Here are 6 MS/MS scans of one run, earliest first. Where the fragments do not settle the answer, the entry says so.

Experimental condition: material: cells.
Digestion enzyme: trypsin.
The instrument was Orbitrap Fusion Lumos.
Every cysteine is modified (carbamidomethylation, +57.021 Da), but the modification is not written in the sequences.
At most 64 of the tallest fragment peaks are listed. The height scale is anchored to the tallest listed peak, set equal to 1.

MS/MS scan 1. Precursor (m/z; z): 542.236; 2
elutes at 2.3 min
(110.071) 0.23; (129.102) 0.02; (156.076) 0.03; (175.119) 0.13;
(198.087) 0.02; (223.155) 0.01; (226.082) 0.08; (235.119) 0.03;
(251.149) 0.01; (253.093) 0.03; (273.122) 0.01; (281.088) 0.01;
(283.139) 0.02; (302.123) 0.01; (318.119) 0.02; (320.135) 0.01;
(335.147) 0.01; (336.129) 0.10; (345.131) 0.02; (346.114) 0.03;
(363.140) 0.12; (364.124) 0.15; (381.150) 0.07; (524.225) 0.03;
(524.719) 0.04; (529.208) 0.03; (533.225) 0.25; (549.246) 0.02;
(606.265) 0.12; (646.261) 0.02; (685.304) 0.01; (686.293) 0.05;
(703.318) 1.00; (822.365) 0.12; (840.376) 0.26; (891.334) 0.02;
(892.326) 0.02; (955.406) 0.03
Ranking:
1. QDHPGQMDR, 99%
Explained intensity: 88%
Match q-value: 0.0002
Residues the ladder does not order: Q6-D8
Ions assigned:
| m/z | ion |
|---|---|
| 703.32 | y6 |
| 840.38 | y7 |
| 533.23 | precursor-H2O++ |
| 110.07 | imm. H |
| 364.12 | b3-NH3 |
| 175.12 | y1 |
| 822.37 | y7-H2O |
| 606.27 | y5 |
| 363.14 | b3-H2O |
| 226.08 | b2-H2O |
| 381.15 | b3 |
| 686.29 | y6-NH3 |
| 235.12 | int(HP) |
| 955.41 | y8 |
| 253.09 | int(DH) |
| 529.21 | int(PGQMD) |
| 549.25 | y4 |
| 283.14 | int(PGQ) |
| 891.33 | b8-H2O |
| 646.26 | b6-NH3 |
| 892.33 | b8-NH3 |
| 273.12 | y2-NH3 |
| 685.30 | y6-H2O |

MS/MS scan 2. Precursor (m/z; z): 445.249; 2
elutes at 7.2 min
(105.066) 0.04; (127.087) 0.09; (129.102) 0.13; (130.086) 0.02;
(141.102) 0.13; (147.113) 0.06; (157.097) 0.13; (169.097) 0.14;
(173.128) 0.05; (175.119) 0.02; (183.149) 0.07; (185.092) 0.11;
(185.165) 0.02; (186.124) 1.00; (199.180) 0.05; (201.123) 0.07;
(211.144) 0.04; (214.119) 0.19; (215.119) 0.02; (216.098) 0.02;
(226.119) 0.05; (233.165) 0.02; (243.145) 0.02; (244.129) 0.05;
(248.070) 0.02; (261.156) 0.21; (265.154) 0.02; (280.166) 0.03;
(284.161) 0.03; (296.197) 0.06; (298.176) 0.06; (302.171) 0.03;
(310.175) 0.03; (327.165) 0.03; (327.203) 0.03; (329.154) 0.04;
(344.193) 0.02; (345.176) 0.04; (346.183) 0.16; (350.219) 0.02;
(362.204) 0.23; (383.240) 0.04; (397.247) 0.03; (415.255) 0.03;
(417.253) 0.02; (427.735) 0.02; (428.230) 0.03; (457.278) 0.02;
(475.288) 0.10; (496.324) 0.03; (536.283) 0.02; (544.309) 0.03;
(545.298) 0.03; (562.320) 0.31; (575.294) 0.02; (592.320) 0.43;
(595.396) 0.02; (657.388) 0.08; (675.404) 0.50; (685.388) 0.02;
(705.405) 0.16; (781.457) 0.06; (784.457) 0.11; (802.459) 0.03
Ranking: no reliable match

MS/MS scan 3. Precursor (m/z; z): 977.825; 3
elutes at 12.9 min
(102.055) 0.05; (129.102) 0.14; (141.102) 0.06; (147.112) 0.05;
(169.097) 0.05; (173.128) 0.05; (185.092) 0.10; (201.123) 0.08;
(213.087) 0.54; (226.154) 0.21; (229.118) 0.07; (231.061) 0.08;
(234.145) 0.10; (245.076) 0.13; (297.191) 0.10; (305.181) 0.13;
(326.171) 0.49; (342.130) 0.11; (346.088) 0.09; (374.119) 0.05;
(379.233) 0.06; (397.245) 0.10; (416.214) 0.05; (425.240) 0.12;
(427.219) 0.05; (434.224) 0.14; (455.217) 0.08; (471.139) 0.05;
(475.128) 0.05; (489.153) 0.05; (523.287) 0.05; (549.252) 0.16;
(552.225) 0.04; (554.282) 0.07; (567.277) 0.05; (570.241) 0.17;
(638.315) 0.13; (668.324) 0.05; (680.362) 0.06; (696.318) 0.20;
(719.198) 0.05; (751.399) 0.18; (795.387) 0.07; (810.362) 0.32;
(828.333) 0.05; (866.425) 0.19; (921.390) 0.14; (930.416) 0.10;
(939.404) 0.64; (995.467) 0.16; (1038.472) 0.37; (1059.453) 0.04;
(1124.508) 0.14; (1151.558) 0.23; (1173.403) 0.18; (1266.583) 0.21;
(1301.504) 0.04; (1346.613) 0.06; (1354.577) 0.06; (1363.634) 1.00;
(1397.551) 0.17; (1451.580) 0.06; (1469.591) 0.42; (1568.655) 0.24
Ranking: unassigned

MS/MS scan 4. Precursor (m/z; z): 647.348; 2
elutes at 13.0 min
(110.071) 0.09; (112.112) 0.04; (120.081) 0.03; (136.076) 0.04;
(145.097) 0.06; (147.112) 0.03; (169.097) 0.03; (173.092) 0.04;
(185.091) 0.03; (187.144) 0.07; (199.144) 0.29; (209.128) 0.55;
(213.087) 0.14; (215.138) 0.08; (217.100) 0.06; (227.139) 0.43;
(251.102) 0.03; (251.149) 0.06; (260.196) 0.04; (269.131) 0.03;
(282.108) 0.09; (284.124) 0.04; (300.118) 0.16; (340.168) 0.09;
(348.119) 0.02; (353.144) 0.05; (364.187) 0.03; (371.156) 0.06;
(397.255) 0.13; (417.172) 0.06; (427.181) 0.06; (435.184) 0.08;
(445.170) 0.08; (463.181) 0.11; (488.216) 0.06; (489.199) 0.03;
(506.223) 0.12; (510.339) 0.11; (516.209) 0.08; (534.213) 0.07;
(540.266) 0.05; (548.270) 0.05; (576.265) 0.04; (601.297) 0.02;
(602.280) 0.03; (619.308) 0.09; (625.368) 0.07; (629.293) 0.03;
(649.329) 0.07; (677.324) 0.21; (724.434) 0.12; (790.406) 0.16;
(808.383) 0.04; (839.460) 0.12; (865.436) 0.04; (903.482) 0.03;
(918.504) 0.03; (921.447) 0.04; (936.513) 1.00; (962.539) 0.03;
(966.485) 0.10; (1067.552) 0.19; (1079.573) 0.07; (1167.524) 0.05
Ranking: unidentified

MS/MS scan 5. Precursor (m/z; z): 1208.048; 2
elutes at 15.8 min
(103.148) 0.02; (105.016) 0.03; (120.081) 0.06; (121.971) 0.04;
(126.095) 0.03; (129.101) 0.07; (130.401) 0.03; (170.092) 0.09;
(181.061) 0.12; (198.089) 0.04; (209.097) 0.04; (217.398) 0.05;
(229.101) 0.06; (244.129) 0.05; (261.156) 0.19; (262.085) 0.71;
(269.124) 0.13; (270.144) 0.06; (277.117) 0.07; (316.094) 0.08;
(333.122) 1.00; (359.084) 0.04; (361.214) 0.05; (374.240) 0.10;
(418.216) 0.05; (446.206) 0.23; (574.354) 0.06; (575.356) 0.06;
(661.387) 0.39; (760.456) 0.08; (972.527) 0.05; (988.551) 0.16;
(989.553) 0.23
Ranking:
1. NM[Oxidation]ALFEEEMDSNPMVSSLLNK, 90%
Explained intensity: 77%
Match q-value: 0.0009
Residues the ladder does not order: N1-M2, F5-N12, P13-M14, S17-L18, N20-K21
Ions assigned:
| m/z | ion |
|---|---|
| 333.12 | b3 |
| 262.09 | b2 |
| 661.39 | y6 |
| 446.21 | b4 |
| 261.16 | y2 |
| 988.55 | y9 |
| 269.12 | b3-CH4SO |
| 374.24 | y3 |
| 316.09 | b3-NH3 |
| 760.46 | y7 |
| 277.12 | int(FE) |
| 129.10 | y1-H2O |
| 229.10 | int(PM) |
| 574.35 | y5 |
| 120.08 | imm. F |
| 244.13 | y2-NH3 |

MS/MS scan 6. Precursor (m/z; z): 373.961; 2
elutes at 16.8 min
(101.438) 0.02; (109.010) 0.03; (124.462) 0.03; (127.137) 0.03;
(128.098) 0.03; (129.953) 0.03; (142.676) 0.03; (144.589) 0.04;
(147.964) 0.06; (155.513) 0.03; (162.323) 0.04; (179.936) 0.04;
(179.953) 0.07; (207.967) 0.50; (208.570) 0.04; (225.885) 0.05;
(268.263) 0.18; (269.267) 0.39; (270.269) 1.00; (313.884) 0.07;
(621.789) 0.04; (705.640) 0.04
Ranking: not identified